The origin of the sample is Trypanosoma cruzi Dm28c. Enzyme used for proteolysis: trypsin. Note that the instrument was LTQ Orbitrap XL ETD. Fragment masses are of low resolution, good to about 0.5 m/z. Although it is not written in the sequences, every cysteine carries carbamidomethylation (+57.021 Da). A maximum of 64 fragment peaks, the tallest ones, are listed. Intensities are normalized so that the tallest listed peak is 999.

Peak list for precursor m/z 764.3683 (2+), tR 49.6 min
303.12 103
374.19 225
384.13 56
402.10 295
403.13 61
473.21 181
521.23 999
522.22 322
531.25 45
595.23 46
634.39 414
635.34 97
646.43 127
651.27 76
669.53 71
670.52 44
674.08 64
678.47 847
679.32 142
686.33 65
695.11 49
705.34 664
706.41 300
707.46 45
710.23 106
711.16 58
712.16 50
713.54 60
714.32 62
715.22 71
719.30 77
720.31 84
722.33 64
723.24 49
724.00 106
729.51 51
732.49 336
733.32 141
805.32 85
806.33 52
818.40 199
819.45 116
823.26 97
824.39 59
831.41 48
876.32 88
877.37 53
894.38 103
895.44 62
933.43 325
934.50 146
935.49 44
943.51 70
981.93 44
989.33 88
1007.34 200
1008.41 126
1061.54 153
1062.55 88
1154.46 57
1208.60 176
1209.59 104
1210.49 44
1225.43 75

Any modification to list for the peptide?
Yes - oxidation on M3 and oxidation on M4.

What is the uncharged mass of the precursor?
In daltons, 1526.722, from (m/z − 1.00728) × 2.

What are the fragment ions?
303.12: y3+ +GAR, 374.19: y4+ +A, 521.23: y5+ +F, 634.39: y6+ +I, 705.34: y7+ +A, 818.40: y8+ +I, 933.43: y9+ +D, 1061.54: y10+ +Q, 531.25: y10++, 1208.60: y11+ +M[Oxidation], 678.47: y12++ +M[Oxidation], 595.23: b5+, 710.23: b6+ +D, 823.26: b7+ +I, 894.38: b8+ +A, 1007.34: b9+ +I, 1154.46: b10+ +F, 1225.43: b11+ +A, 805.32: b7-H2O+, 876.32: b8-H2O+, 989.33: b9-H2O+, 522.22: y5+ iso1, 635.34: y6+ iso1, 706.41: y7+ iso1, 711.16: b6+ iso1, 819.45: y8+ iso1, 824.39: b7+ iso1, 895.44: b8+ iso1, 934.50: y9+ iso1, 1008.41: b9+ iso1, 1062.55: y10+ iso1, 1209.59: y11+ iso1

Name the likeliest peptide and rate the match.
- TAM[Oxidation]M[Oxidation]QDIAIFAGAR - 0.99

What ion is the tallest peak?
The peak at m/z 521.23 is y5+: the last 5 residues (FAGAR), charge 1+.

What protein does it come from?
Chaperonin HSP60, mitochondrial (HSP60, Q95046), residues 293 to 306 (not unique: other genes encoding it, 16).

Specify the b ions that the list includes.
b5, b6, b7, b8, b9, b10 and b11.